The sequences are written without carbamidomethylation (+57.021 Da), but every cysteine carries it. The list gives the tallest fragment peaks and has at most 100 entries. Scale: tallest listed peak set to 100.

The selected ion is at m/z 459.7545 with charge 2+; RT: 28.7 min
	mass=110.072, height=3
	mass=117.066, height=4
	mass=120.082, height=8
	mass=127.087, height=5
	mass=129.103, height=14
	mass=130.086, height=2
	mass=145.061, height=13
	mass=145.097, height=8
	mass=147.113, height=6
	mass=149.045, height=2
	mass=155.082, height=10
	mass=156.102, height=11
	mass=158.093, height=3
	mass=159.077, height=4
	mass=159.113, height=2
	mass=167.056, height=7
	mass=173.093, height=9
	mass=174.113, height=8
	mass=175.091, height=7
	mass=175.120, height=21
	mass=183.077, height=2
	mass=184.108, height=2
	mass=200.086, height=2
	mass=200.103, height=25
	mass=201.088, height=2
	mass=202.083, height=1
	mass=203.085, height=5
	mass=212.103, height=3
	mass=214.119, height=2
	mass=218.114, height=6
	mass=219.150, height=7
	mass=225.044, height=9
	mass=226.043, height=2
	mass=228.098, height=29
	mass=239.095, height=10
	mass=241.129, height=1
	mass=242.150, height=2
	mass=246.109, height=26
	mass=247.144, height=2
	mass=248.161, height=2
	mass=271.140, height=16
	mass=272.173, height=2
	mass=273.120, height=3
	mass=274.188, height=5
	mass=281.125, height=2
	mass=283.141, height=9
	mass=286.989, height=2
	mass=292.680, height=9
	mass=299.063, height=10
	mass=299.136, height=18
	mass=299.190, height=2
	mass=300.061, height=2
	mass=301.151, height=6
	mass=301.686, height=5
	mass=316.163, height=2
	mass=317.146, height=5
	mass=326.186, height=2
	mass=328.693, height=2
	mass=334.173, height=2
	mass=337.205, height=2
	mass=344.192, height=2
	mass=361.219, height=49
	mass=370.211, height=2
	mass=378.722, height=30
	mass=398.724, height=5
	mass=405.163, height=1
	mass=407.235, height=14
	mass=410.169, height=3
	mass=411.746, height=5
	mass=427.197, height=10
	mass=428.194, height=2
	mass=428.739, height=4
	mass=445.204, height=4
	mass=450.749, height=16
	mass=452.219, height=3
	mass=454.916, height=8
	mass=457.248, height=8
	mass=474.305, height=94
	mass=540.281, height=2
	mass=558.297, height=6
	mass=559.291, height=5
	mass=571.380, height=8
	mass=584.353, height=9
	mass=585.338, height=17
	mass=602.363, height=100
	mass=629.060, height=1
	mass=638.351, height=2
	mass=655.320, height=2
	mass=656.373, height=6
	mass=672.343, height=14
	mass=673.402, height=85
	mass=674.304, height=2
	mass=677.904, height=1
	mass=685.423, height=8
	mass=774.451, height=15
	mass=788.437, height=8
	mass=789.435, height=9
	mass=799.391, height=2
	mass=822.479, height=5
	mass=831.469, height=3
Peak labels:
ion	m/z
y5+	602.363
y4+	474.305
y6+	673.402
y3+	361.219
y7-H2O++	378.722
b3-H2O+	228.098
b3+	246.109
int(AQ)	200.103
y1+	175.120
b4-H2O+	299.136
y5-NH3+	585.338
precursor-H2O++	450.749
y7+	774.451
y8-H2O++	407.235
b2+	145.061
b5-H2O+	427.197
int(TA-H2O)	155.082
int(TAQ-H2O)	283.141
y5-H2O++	292.680
int(TA)	173.093
y5-H2O+	584.353
int(TA-CO)	145.097
y6-NH3+	656.373
int(TAQ)	301.151
a3+	218.114
y5++	301.686
y2+	274.188
b4+	317.146
b5+	445.204
a2+	117.066
int(GT)	159.077
y1-NH3+	158.093
y8+	831.469
y3-NH3+	344.192
y6-NH3++	328.693
b6-H2O+	540.281
y6++	337.205
int(QI)	242.150
Peptide call: SGTAQISVR
Match probability: 0.99
Runners-up: none in contention
Molecular formula: C37H67N13O14; Precursor error: +1.5 ppm; Share of listed intensity explained: 70%; Protein match: Protocadherin alpha-C2 (PCDHAC2, Q9Y5I4); Residues: 238-246; Neutral mass: 917.494 Da; Order not fixed by the main ion series: none

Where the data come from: The sample is from Homo sapiens. Protease used: trypsin. Fragmentation technique: HCD.